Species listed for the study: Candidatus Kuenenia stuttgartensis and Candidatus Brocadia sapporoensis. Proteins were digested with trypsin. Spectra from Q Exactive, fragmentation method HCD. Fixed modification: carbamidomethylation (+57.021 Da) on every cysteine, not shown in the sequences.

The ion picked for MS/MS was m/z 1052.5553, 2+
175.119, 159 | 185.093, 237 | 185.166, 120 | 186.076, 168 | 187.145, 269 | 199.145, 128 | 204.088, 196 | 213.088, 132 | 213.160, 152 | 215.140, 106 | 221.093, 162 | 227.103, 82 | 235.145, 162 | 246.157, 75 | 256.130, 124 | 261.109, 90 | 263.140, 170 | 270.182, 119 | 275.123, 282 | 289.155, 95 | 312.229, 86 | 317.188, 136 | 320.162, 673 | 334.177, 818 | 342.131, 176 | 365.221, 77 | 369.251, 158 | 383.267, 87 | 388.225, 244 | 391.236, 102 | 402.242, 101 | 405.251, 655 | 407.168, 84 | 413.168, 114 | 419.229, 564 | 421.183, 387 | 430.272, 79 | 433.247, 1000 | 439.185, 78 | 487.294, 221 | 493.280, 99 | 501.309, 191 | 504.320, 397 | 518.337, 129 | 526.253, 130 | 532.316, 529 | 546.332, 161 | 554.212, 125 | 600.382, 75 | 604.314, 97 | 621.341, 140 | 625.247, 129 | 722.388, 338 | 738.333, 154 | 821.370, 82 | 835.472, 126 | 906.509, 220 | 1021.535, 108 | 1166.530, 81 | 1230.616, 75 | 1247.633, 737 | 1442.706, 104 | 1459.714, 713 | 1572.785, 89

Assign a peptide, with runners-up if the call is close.
1. LGYVVIPDPEDALTQQAFK | 0.99

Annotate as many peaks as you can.
312.229: internal-VVI
320.162: internal-GYV
334.177: b3
342.131: internal-DPE
365.221: y3
405.251: a4
413.168: internal-PEDA
419.229: internal-GYVV
433.247: b4
439.185: internal-PDPE
493.280: y4
504.320: a5
526.253: internal-PEDAL
532.316: b5
554.212: internal-PDPED
604.314: y5-NH3
621.341: y5
625.247: internal-PDPEDA
722.388: y6
835.472: y7
906.509: y8
1021.535: y9
1230.616: y11-NH3
1247.633: y11
1459.714: y13
1572.785: y14

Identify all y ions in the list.
y3, y4, y5, y6, y7, y8, y9, y11, y13 and y14.